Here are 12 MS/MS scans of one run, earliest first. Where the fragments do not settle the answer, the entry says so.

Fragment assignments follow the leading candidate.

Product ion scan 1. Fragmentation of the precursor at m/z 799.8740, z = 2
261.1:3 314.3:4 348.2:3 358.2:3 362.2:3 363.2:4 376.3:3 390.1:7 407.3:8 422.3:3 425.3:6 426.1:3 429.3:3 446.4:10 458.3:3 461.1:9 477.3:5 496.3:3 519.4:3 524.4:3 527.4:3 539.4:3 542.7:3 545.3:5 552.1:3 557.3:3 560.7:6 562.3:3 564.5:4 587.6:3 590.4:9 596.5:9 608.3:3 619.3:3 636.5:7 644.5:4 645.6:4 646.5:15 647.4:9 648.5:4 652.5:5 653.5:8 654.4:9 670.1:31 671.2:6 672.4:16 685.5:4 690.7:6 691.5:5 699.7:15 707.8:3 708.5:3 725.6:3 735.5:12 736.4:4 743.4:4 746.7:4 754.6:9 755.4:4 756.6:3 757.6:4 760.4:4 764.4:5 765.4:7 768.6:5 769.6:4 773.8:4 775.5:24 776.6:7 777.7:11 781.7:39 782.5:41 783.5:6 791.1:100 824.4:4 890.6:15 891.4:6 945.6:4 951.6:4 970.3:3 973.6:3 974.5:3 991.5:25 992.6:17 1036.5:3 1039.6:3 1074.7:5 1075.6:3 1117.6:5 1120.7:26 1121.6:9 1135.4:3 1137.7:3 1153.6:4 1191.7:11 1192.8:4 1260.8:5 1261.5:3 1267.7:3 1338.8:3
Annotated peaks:
| m/z | ion |
|---|---|
| 261.1 | b2 |
| 314.3 | y2-H2O |
| 446.4 | y3 |
| 527.4 | y4-H2O |
| 590.4 | b5-H2O |
| 596.5 | y10 2+ |
| 608.3 | b5 |
| 646.5 | y5 |
| 670.1 | y11 2+ |
| 691.5 | b6-H2O |
| 735.5 | y12 2+ |
| 757.6 | y6-H2O |
| 775.5 | y6 |
| 776.6 | y6 iso1 |
| 791.1 | parent-H2O 2+ |
| 824.4 | b7 |
| 890.6 | y7 |
| 891.4 | y7 iso1 |
| 973.6 | y8-H2O |
| 991.5 | y8 |
| 992.6 | y8 iso1 |
| 1036.5 | b9-H2O |
| 1120.7 | y9 |
| 1121.6 | y9 iso1 |
| 1153.6 | b10 |
| 1191.7 | y10 |
| 1192.8 | y10 iso1 |
| 1267.7 | b11 |
| 1338.8 | y11 |
Best candidate: EMFAETDETVNK[Carbamidomethyl]K
Confidence: more likely than not, 70%
Other candidates: EMFAETDETVNKK[Carbamidomethyl] (less likely, 5%); none of these (less likely, 25%)
The peaks do not settle the modification site.

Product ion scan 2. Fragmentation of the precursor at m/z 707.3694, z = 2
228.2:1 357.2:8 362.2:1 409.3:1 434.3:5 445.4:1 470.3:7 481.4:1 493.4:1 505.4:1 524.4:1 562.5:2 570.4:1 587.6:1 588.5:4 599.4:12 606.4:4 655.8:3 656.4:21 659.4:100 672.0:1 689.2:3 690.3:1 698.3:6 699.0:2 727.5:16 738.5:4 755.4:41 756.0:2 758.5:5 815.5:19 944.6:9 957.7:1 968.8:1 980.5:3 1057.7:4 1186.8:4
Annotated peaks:
| m/z | ion |
|---|---|
| 357.2 | b3 |
| 434.3 | y4 |
| 470.3 | b4 |
| 505.4 | y5 |
| 562.5 | y6 |
| 599.4 | b5 |
| 656.4 | b6 |
| 659.4 | y7 |
| 727.5 | a7 |
| 738.5 | b7-NH3 |
| 755.4 | b7 |
| 758.5 | y8 |
| 815.5 | y9 |
| 944.6 | y10 |
| 980.5 | b10 |
| 1057.7 | y11 |
| 1186.8 | y12 |
Best candidate: [Carbamidomethyl]-VAELEGVPGASATR
Confidence: more likely than not, 75%
Other candidates: none of these (less likely, 25%)

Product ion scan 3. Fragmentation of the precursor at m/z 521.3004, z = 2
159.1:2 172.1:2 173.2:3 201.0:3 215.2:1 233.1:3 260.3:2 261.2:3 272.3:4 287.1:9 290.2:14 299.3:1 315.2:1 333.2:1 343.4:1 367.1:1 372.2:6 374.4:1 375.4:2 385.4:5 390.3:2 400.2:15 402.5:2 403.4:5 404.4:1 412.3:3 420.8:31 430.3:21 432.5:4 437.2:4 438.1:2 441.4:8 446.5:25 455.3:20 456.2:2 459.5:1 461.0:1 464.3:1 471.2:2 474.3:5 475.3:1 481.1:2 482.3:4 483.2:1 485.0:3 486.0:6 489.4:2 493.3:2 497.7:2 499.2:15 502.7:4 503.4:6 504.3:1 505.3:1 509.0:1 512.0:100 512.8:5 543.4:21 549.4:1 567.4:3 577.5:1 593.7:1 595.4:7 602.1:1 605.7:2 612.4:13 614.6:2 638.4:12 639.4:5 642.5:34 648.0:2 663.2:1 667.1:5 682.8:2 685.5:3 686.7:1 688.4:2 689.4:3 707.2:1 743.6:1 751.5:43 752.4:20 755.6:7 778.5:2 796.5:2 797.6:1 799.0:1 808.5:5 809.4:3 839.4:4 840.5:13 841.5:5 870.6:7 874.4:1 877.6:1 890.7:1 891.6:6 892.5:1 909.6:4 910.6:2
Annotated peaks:
| m/z | ion |
|---|---|
| 172.1 | b2 |
| 272.3 | y5 2+ |
| 287.1 | b3 |
| 372.2 | a4 |
| 400.2 | b4 |
| 412.3 | y4-H2O |
| 430.3 | y4 |
| 455.3 | y9-H2O 2+ |
| 499.2 | b5 |
| 512.0 | parent-H2O 2+ |
| 543.4 | y5 |
| 612.4 | b6 |
| 642.5 | y6 |
| 755.6 | y7 |
| 870.6 | y8 |
| 909.6 | y9-H2O |
Best candidate: [Carbamidomethyl]-GGDIVLPSVK
Confidence: more likely than not, 70%
Other candidates: none of these (less likely, 30%)

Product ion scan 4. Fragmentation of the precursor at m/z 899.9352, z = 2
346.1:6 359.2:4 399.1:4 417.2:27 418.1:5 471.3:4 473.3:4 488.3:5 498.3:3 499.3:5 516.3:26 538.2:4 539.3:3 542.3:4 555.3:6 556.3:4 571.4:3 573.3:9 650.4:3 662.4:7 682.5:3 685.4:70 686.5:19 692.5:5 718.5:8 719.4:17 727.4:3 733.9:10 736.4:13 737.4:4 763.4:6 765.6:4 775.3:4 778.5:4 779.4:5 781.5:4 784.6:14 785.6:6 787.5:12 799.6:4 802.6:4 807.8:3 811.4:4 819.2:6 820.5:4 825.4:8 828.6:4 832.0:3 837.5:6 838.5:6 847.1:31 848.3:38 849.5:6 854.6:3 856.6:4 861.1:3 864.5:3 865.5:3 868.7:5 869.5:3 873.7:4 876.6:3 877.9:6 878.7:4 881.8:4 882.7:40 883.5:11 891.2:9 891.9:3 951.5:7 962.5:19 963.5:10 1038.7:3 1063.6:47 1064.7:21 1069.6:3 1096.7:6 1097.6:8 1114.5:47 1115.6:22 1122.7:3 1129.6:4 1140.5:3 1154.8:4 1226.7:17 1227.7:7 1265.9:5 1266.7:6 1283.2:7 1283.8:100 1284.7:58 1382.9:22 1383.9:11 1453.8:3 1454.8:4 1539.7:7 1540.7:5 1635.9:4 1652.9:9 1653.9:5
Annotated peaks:
| m/z | ion |
|---|---|
| 346.1 | b3 |
| 359.2 | y3 |
| 417.2 | b4 |
| 418.1 | b4 iso1 |
| 473.3 | y4 |
| 488.3 | a5 |
| 498.3 | b5-H2O |
| 499.3 | b5-NH3 |
| 516.3 | b5 |
| 555.3 | b6-H2O |
| 571.4 | y5-NH3 |
| 573.3 | b6 |
| 685.4 | y6 |
| 686.5 | y6 iso1 |
| 718.5 | b7-H2O or y13-H2O 2+ |
| 719.4 | b7-NH3 |
| 727.4 | y13 2+ |
| 736.4 | b7 |
| 737.4 | b7 iso1 |
| 784.6 | y14 2+ |
| 837.5 | b8 |
| 848.3 | y7 |
| 891.2 | parent-H2O 2+ |
| 951.5 | b9 |
| 962.5 | y8 |
| 963.5 | y8 iso1 |
| 1063.6 | y9 |
| 1064.7 | y9 iso1 |
| 1097.6 | b10-NH3 |
| 1114.5 | b10 |
| 1115.6 | b10 iso1 |
| 1226.7 | y10 |
| 1227.7 | y10 iso1 |
| 1266.7 | y11-NH3 |
| 1283.8 | y11 |
| 1284.7 | y11 iso1 |
| 1382.9 | y12 |
| 1383.9 | y12 iso1 |
| 1453.8 | y13 |
| 1539.7 | b14 |
| 1540.7 | b14 iso1 |
| 1652.9 | b15 |
| 1653.9 | b15 iso1 |
Best candidate: [Carbamidomethyl]-SSNAVGYTNYPDNVIK
Confidence: about even, 55%
Other candidates: none of these (about even, 45%)

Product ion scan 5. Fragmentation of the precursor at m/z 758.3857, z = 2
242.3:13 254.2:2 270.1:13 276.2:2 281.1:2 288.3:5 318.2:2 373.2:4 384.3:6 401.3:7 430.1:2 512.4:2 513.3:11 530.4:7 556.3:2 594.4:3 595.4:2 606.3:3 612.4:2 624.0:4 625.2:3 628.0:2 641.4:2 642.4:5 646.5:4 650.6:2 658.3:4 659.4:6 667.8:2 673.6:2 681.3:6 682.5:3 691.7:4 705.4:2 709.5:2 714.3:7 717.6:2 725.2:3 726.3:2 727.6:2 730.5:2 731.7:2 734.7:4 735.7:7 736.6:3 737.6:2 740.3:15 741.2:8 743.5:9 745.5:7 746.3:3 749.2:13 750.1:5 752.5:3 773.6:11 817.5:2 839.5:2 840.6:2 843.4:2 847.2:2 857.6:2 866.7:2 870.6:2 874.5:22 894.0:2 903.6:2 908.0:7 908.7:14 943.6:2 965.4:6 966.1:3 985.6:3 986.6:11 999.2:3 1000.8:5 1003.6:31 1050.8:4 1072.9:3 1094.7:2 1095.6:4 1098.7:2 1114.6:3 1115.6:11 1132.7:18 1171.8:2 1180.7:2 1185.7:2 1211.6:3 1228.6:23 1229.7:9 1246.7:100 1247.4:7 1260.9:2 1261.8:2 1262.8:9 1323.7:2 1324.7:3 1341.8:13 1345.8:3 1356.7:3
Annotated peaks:
| m/z | ion |
|---|---|
| 242.3 | a2 |
| 270.1 | b2 |
| 288.3 | y2 |
| 401.3 | y3 |
| 513.3 | b4 |
| 530.4 | y4 |
| 624.0 | y10 2+ |
| 659.4 | y5 |
| 743.5 | b6 |
| 773.6 | y6 |
| 839.5 | b7-H2O |
| 874.5 | y7 |
| 985.6 | y8-H2O |
| 986.6 | b8 or y8-NH3 |
| 1003.6 | y8 |
| 1114.6 | y9-H2O |
| 1115.6 | b9 |
| 1132.7 | y9 |
| 1211.6 | b10-NH3 |
| 1228.6 | b10 |
| 1229.7 | b10 iso1 |
| 1246.7 | y10 |
| 1324.7 | b11-NH3 |
| 1341.8 | b11 |
| 1345.8 | y11 |
Best candidate: [Carbamidomethyl]-IVNEETNEELIR
Confidence: highly likely, 85%
Other candidates: none of these (less likely, 15%)
Theoretical neutral mass: 1514.7577 Da
Explained intensity: 56%
Bond coverage: 11 of 11
Stretches of unproven order: none

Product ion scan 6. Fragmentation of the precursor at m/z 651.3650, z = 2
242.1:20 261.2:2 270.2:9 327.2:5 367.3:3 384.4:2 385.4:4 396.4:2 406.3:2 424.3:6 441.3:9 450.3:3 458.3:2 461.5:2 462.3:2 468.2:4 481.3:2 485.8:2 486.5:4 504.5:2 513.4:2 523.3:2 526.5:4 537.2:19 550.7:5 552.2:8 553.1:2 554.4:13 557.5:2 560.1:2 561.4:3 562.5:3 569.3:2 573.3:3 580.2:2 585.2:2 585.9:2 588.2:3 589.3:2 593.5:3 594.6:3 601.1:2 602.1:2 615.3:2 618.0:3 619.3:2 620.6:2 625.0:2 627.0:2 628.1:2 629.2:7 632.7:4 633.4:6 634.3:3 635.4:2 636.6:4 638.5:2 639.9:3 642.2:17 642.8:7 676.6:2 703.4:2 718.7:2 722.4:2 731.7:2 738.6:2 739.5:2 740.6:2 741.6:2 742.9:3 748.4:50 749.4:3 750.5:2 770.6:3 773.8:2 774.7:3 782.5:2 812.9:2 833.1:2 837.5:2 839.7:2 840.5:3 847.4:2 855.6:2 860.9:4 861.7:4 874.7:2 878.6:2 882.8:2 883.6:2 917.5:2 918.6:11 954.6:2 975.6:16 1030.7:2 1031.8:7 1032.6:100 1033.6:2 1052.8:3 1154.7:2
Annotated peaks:
| m/z | ion |
|---|---|
| 242.1 | a2 |
| 270.2 | b2 |
| 327.2 | b3 |
| 424.3 | y4 |
| 441.3 | b5 |
| 552.2 | y6 |
| 553.1 | y6 iso1 |
| 554.4 | b6 |
| 573.3 | y13 2+ |
| 642.2 | parent-H2O 2+ |
| 748.4 | y8 |
| 749.4 | y8 iso1 |
| 750.5 | b8 |
| 918.6 | y10 |
| 975.6 | y11 |
| 1032.6 | y12 |
| 1033.6 | y12 iso1 |
Best candidate: [Carbamidomethyl]-VIGGGLPVGAYGGK
Confidence: more likely than not, 70%
Other candidates: none of these (less likely, 30%)

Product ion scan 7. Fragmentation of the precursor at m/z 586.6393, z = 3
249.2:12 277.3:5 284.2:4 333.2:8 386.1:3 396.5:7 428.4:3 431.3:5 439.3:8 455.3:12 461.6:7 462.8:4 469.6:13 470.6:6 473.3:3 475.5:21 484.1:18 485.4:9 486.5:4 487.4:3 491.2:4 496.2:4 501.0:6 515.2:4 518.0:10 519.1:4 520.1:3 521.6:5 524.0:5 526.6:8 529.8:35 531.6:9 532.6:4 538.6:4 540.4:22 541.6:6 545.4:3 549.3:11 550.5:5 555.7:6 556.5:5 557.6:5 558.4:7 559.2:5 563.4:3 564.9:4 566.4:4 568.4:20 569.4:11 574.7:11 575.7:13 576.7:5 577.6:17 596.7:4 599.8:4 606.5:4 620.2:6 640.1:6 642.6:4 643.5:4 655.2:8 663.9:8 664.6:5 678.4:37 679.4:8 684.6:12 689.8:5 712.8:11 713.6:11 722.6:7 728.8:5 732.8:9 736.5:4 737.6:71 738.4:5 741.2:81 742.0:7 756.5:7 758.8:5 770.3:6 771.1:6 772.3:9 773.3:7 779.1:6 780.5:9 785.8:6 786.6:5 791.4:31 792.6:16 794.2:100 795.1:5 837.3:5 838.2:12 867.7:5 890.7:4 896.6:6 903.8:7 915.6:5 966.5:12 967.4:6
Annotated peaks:
| m/z | ion |
|---|---|
| 284.2 | b3 |
| 333.2 | y2 |
| 484.1 | b9 2+ |
| 529.8 | y13 3+ |
| 531.6 | y9 2+ or b10-H2O 2+ |
| 540.4 | b10 2+ |
| 549.3 | y4 |
| 663.9 | y11 2+ |
| 678.4 | y5 |
| 679.4 | y5 iso1 |
| 712.8 | b13 2+ |
| 737.6 | y12 2+ |
| 791.4 | y6 |
| 792.6 | y6 iso1 |
| 794.2 | y13 2+ |
| 966.5 | b9 |
| 967.4 | b9 iso1 |
Best candidate: GLLFQHGNVIETDWK at M+1
Confidence: almost certain, 99%
Other candidates: -
Theoretical neutral mass: 1755.8944 Da
Explained intensity: 40%
Bond coverage: 7 of 14
Stretches of unproven order: G1-L2, Q5-V9, T12-D13, W14-K15

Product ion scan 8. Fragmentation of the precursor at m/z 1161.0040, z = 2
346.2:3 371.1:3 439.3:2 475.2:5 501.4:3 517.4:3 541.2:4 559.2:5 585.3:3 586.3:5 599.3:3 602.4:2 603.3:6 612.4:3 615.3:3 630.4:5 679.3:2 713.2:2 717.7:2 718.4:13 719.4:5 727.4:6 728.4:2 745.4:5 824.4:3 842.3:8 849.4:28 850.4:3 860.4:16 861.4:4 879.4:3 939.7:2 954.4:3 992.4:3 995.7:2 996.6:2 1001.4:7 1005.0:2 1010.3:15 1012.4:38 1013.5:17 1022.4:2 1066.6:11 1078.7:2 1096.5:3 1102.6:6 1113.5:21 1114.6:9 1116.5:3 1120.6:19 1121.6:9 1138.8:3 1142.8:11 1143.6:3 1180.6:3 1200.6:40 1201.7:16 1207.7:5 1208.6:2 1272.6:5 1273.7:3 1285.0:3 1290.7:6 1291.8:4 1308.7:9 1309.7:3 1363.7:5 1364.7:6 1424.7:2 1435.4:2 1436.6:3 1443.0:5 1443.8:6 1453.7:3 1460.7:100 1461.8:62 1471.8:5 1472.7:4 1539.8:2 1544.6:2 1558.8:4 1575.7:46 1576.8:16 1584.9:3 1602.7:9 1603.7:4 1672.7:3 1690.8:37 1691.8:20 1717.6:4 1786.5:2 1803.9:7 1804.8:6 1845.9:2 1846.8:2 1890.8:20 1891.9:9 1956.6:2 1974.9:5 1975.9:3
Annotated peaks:
| m/z | ion |
|---|---|
| 346.2 | y3 |
| 475.2 | y4 |
| 517.4 | b5 |
| 585.3 | y5-H2O |
| 586.3 | y5-NH3 |
| 602.4 | a6 |
| 603.3 | y5 |
| 612.4 | b6-H2O |
| 630.4 | b6 |
| 718.4 | y6 |
| 719.4 | y6 iso1 |
| 727.4 | b7-H2O |
| 745.4 | b7 |
| 842.3 | b8-H2O |
| 849.4 | y7 |
| 850.4 | y7 iso1 |
| 860.4 | b8 |
| 861.4 | b8 iso1 |
| 1010.3 | y17 2+ |
| 1012.4 | y8 |
| 1013.5 | y8 iso1 |
| 1066.6 | y18 2+ |
| 1096.5 | y9-NH3 |
| 1102.6 | b10-H2O |
| 1113.5 | y9 |
| 1114.6 | y9 iso1 |
| 1120.6 | b10 |
| 1121.6 | b10 iso1 |
| 1200.6 | y10 |
| 1201.7 | y10 iso1 |
| 1207.7 | b11 |
| 1208.6 | b11 iso1 |
| 1290.7 | b12-H2O |
| 1291.8 | b12-H2O iso1 |
| 1308.7 | b12 |
| 1309.7 | b12 iso1 |
| 1363.7 | y11 |
| 1453.7 | b13-H2O |
| 1460.7 | y12 |
| 1461.8 | y12 iso1 |
| 1471.8 | b13 |
| 1472.7 | b13 iso1 |
| 1575.7 | y13 |
| 1576.8 | y13 iso1 |
| 1602.7 | b14 |
| 1603.7 | b14 iso1 |
| 1672.7 | y14-H2O |
| 1690.8 | y14 |
| 1691.8 | y14 iso1 |
| 1717.6 | b15 |
| 1803.9 | y15 |
| 1804.8 | y15 iso1 |
| 1845.9 | b16 |
| 1846.8 | b16 iso1 |
| 1890.8 | y16 |
| 1891.9 | y16 iso1 |
| 1974.9 | b17 |
| 1975.9 | b17 iso1 |
Best candidate: GMIQSLDDPYSTYMDQEQAK at M+1
Confidence: highly likely, 90%
Other candidates: -
Theoretical neutral mass: 2319.0035 Da
Explained intensity: 84%
Bond coverage: 16 of 19
Stretches of unproven order: G1-M2, Q18-K20

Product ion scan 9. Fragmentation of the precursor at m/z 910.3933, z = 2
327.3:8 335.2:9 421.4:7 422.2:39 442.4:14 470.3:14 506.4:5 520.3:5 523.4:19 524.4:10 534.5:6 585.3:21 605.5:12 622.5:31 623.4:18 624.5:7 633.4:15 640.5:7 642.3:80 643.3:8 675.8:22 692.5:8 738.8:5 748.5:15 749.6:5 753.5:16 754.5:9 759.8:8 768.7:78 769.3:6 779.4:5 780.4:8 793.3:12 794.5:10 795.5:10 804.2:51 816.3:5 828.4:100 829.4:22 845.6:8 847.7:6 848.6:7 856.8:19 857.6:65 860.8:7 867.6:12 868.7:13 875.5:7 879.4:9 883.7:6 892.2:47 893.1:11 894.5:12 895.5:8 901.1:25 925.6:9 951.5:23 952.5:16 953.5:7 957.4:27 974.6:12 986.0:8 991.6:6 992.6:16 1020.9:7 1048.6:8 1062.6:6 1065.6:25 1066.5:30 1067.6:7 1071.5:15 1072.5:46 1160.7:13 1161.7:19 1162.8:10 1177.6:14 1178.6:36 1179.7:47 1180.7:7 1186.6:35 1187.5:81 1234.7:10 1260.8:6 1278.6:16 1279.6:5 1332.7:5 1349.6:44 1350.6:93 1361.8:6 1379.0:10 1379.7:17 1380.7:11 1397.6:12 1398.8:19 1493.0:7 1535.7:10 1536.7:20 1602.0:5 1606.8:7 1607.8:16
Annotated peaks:
| m/z | ion |
|---|---|
| 335.2 | y2 |
| 422.2 | y3 |
| 442.4 | a4 |
| 470.3 | b4 |
| 585.3 | y4 |
| 605.5 | a5 |
| 633.4 | b5 |
| 642.3 | y5 |
| 643.3 | y5 iso1 |
| 675.8 | y10 2+ |
| 748.5 | b6 |
| 749.6 | b6 iso1 |
| 828.4 | y6 |
| 829.4 | y6 iso1 |
| 845.6 | b7-H2O |
| 957.4 | y7 |
| 974.6 | b8-H2O |
| 992.6 | b8 |
| 1072.5 | y8 |
| 1161.7 | b9-NH3 |
| 1162.8 | b9-NH3 iso1 |
| 1178.6 | b9 |
| 1187.5 | y9 |
| 1332.7 | y10-H2O |
| 1350.6 | y10 |
| 1398.8 | b11 |
| 1536.7 | y11 |
| 1607.8 | y12 |
Best candidate: VLAWYDN[Deamidated]EWGYSC[Carbamidomethyl]R
Confidence: almost certain, 98%
Other candidates: -
Theoretical neutral mass: 1818.7672 Da
Explained intensity: 43%
Bond coverage: 11 of 13
Stretches of unproven order: V1-L2, C13-R14

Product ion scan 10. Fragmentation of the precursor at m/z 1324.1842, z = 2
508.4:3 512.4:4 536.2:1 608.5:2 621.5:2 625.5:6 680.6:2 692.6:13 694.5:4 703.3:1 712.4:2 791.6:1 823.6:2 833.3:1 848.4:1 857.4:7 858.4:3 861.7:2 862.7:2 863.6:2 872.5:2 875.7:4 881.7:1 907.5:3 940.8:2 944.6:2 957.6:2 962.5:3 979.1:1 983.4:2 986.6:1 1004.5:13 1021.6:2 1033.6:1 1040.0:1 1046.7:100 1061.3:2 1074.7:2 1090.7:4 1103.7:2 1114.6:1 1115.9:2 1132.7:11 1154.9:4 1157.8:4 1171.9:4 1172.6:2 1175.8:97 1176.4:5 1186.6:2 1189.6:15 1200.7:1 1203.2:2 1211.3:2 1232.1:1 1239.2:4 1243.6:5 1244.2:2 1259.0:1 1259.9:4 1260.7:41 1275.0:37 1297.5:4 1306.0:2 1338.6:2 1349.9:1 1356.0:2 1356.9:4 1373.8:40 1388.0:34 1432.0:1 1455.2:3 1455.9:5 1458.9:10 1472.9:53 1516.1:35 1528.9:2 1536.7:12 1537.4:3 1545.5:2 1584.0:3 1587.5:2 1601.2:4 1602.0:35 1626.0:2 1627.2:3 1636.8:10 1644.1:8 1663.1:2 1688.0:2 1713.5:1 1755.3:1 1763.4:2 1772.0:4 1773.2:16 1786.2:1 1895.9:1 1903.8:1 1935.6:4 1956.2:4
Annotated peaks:
| m/z | ion |
|---|---|
| 508.4 | y4 |
| 512.4 | b4 |
| 621.5 | y5 |
| 625.5 | b5 |
| 692.6 | y6 |
| 712.4 | b6 |
| 791.6 | y7 |
| 857.4 | b7-H2O |
| 858.4 | b7-H2O iso1 |
| 875.7 | b7 |
| 1004.5 | b8 |
| 1046.7 | y10 |
| 1132.7 | b9 |
| 1157.8 | y11-H2O |
| 1172.6 | b10-NH3 |
| 1175.8 | y11 |
| 1189.6 | b10 |
| 1239.2 | y23 2+ |
| 1243.6 | b11-NH3 |
| 1260.7 | b11 |
| 1275.0 | y12 |
| 1356.9 | b12-NH3 |
| 1373.8 | b12 |
| 1388.0 | y13 |
| 1455.9 | b13-NH3 |
| 1458.9 | y14 |
| 1472.9 | b13 |
| 1516.1 | y15 |
| 1584.0 | b14-H2O |
| 1602.0 | b14 |
| 1626.0 | y16-H2O |
| 1627.2 | y16-NH3 |
| 1644.1 | y16 |
| 1773.2 | y17 |
| 1956.2 | b18 |
Best candidate: [Carbamidomethyl]-LPDELSYEQGALVEPSAVALYAVR
Confidence: highly likely, 90%
Other candidates: -
Theoretical neutral mass: 2646.3541 Da
Explained intensity: 80%
Bond coverage: 16 of 23
Stretches of unproven order: P2-E4, P15-A17, Y21-R24

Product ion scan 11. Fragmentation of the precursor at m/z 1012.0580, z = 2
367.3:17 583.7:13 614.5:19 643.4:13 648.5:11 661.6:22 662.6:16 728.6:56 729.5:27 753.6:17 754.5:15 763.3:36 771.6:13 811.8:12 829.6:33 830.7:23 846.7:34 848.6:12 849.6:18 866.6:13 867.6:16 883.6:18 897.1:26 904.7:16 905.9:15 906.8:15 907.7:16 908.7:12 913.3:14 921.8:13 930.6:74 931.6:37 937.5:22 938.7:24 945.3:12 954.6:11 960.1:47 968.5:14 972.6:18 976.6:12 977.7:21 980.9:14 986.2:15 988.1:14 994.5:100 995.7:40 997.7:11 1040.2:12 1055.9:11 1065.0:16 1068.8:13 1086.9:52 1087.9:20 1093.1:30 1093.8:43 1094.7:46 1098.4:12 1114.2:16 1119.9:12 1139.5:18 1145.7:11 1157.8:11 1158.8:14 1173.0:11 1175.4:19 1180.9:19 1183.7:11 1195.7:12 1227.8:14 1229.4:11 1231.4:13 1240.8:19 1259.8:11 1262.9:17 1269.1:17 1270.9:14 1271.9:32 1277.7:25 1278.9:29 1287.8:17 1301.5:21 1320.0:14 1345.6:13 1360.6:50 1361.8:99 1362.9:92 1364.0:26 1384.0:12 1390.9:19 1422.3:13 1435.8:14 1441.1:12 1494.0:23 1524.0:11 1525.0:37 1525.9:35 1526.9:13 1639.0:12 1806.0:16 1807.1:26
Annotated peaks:
| m/z | ion |
|---|---|
| 614.5 | y6 |
| 728.6 | y7 |
| 729.5 | y7 iso1 |
| 753.6 | b7 |
| 829.6 | y8 |
| 830.7 | y8 iso1 |
| 848.6 | b8-H2O |
| 849.6 | b8-NH3 |
| 866.6 | b8 |
| 930.6 | y9 |
| 931.6 | y9 iso1 |
| 937.5 | b9 |
| 976.6 | b10-H2O |
| 994.5 | b10 |
| 995.7 | b10 iso1 |
| 1086.9 | y11 |
| 1087.9 | y11 iso1 |
| 1093.8 | b11 |
| 1157.8 | y12 |
| 1270.9 | y13 |
| 1277.7 | b13-H2O |
| 1384.0 | y14 |
| 1441.1 | y15 |
| 1806.0 | b18 |
Best candidate: [Delta:H(2)C(2)]-EANELGILAGVTTNPSLVAK
Confidence: highly likely, 85%
Other candidates: none of these (less likely, 15%)
Theoretical neutral mass: 2022.0997 Da
Explained intensity: 31%
Bond coverage: 11 of 19
Stretches of unproven order: E1-L5, P15-V18, A19-K20

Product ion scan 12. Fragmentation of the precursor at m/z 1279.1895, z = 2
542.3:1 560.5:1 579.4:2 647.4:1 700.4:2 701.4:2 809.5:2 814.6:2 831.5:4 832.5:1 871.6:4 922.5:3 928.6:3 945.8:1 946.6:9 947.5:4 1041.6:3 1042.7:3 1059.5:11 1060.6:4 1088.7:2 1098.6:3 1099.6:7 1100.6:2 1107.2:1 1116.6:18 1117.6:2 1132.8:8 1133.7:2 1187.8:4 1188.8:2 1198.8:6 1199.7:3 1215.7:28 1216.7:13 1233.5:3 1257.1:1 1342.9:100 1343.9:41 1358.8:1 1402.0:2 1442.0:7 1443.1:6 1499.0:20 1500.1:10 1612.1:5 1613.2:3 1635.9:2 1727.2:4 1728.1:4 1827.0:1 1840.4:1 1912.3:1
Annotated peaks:
| m/z | ion |
|---|---|
| 542.3 | b4-H2O |
| 579.4 | y5 |
| 647.4 | b5 |
| 700.4 | b6-H2O |
| 809.5 | y7 |
| 831.5 | b7 |
| 832.5 | b7 iso1 |
| 922.5 | y8 |
| 928.6 | b8-H2O |
| 946.6 | b8 |
| 947.5 | b8 iso1 |
| 1041.6 | b9-H2O |
| 1042.7 | b9-NH3 |
| 1059.5 | b9 |
| 1060.6 | b9 iso1 |
| 1098.6 | b10-H2O |
| 1099.6 | b10-NH3 |
| 1100.6 | b10-NH3 iso1 |
| 1116.6 | b10 |
| 1117.6 | b10 iso1 |
| 1132.8 | y10 |
| 1133.7 | y10 iso1 |
| 1187.8 | a11 |
| 1198.8 | b11-NH3 |
| 1199.7 | b11-NH3 iso1 |
| 1215.7 | b11 |
| 1216.7 | b11 iso1 |
| 1342.9 | y12 |
| 1343.9 | y12 iso1 |
| 1442.0 | y13 |
| 1443.1 | y13 iso1 |
| 1499.0 | y14 |
| 1500.1 | y14 iso1 |
| 1612.1 | y15 |
| 1613.2 | y15 iso1 |
| 1635.9 | b15 |
| 1727.2 | y16 |
| 1728.1 | y16 iso1 |
Best candidate: [Carbamidomethyl]-WTSQSALDLGVPLPIITESVFAR
Confidence: more likely than not, 70%
Other candidates: none of these (less likely, 30%)

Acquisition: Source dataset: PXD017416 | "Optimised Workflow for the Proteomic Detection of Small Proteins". The biological source of the sample is Bacillus subtilis subsp. subtilis str. 168. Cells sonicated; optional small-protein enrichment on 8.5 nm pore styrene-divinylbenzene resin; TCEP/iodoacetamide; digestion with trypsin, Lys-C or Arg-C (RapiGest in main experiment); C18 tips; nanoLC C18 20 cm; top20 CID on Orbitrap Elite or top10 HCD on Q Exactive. Sample details: strain: 168 trp+; material: cells; extract: trypsin digest; method: LTQ Orbitrap Elite, CID. The digestion used trypsin. Fragmentation by CID. Fragment tolerance: 0.5 m/z.